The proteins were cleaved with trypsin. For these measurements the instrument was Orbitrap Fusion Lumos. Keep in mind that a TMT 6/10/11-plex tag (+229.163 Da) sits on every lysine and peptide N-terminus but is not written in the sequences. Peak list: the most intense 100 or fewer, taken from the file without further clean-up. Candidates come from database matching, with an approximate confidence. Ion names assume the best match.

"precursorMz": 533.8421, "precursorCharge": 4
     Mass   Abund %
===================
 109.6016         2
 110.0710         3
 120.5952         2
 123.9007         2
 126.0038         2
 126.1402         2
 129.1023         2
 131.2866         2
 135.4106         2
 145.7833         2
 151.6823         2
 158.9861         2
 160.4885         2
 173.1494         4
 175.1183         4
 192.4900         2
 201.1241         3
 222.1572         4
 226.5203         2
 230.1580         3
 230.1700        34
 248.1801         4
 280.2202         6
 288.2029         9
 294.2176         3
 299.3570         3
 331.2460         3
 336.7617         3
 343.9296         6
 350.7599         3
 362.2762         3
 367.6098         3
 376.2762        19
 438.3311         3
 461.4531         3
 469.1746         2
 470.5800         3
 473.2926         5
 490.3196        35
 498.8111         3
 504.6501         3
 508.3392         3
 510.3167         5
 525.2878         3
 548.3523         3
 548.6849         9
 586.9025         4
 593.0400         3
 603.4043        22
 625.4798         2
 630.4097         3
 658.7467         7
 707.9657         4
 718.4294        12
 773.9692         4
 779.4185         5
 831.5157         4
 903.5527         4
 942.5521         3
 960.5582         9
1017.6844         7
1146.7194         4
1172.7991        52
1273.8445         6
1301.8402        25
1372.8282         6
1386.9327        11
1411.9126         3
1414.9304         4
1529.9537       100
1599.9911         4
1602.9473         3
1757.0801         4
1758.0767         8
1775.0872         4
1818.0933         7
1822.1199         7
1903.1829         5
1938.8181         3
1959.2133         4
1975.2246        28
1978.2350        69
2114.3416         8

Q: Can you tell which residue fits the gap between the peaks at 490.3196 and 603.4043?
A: Gap of 113.0847 observed, consistent with residue mass 113.0841 for leucine or isoleucine (L/I).

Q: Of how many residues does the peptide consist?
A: 10 residues long.

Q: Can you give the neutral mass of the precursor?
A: 2131.339 Da [(m/z − 1.00728) × 4].

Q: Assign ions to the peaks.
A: 376.2762: y1, 490.3196: y2, 603.4043: y3, 718.4294: y4, 831.5157: y5, 960.5582: y6, 294.2176: b1++, 350.7599: b2++, 1172.7991: b4, 586.9025: b4++, 1301.8402: b5, 1414.9304: b6, 707.9657: b6++, 1529.9537: b7, 548.3523: b8+++, 1757.0801: b9, 473.2926: y2-NH3, 942.5521: y6-H2O, 1273.8445: a5, 1386.9327: a6, 230.1700: tag ion

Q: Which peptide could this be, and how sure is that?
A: KLKDELDINK
Match probability: 0.99
Other candidates: none found

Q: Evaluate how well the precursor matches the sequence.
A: The m/z should be 533.8420 in theory, so the error is +0.2 ppm.

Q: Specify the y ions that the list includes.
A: y1, y2, y3, y4, y5 and y6.

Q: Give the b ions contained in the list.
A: b1, b2, b4, b5, b6, b7, b8 and b9.